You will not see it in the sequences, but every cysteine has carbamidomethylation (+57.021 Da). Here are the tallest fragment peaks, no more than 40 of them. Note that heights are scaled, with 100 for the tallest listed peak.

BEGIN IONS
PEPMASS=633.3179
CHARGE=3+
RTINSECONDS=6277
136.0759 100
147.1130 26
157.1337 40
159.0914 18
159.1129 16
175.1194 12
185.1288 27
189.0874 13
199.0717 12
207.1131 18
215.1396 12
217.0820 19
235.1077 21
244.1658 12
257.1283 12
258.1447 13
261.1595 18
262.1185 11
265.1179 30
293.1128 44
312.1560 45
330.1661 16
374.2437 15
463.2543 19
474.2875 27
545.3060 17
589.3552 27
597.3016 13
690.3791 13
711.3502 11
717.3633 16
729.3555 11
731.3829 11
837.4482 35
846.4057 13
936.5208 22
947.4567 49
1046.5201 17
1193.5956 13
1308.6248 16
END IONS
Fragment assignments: 147.11 -> y1 | 474.29 -> y4 | 717.36 -> y6 | 846.41 -> y7 | 947.46 -> y8 | 1046.52 -> y9 | 1193.60 -> y10 | 597.30 -> y10^2 | 1308.62 -> y11 | 711.35 -> y12^2 | 185.13 -> b2 | 157.13 -> a2 | 207.11 -> int(AY-CO) | 235.11 -> int(AY) | 265.12 -> int(YE-CO) | 293.11 -> int(YE) | 312.16 -> int(VTE-H2O) | 330.17 -> int(VTE) | 136.08 -> immonium Y
Leading candidate: LAYEIDFVTEQDGNRK
Conf.: almost certain, 99%
Modifications: none; Molecular formula: C83H128N22O29; Mass error: +5.3 ppm; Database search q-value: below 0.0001; Source protein: Structural maintenance of chromosomes protein 1 (him-1, O01789); Protein's organism: Caenorhabditis elegans; Precursor neutral mass: 1896.932 Da

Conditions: Organisms in this study: Caenorhabditis elegans and Homo sapiens. Digestion protease: trypsin. MS2 spectra: HCD, acquired on Q Exactive HF.